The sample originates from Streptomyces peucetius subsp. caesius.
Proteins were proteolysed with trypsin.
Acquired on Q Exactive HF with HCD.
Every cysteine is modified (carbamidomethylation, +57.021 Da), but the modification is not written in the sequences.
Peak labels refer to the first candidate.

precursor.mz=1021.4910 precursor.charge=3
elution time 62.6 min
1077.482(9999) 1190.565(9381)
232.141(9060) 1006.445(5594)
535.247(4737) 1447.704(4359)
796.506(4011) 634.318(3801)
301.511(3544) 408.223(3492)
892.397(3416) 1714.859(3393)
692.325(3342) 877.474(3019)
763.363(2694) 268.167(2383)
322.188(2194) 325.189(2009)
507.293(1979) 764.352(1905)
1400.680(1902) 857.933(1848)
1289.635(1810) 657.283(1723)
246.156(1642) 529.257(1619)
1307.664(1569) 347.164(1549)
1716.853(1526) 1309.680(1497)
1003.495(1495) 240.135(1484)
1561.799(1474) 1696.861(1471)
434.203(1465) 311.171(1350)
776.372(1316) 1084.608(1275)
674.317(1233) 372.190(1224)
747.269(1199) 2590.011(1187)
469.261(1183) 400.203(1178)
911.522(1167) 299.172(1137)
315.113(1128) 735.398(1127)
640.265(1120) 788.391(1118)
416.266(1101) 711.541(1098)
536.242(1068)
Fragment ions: 232.14: y2 +GR; 347.16: y3 +D; 434.20: y4 +S; 535.25: y5 +T; 634.32: y6 +V; 763.36: y7 +E; 892.40: y8 +E; 1006.45: y9 +N; 1077.48: y10 +A; 1190.57: y11 +L; 1289.64: y12 +V; 1447.70: y14 +GT; 1714.86: y17 +PGL; 857.93: y17++; 692.33: b7; 1696.86: y17-H2O; 674.32: b7-H2O; 268.17: internal APV; 299.17: internal LAN; 311.17: internal PVN; 315.11: internal CPG; 325.19: internal PGLG; 657.28: internal PVNWC
Candidate peptides: {"LAYASDAPVNWCPGLGTVLANEEVTSDGR": 0.99}
PTMs: only the fixed ones | Chemical formula: C132H204N36O46S | Monoisotopic mass: 3061.4451 Da | Precursor error: +2.0 ppm | Explained intensity: 61% | Bond coverage: 14 of 28 | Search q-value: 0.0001 | Source protein: Leucine--tRNA ligase (leuS, A0ABY6I516) | Observed mass: 3061.451 Da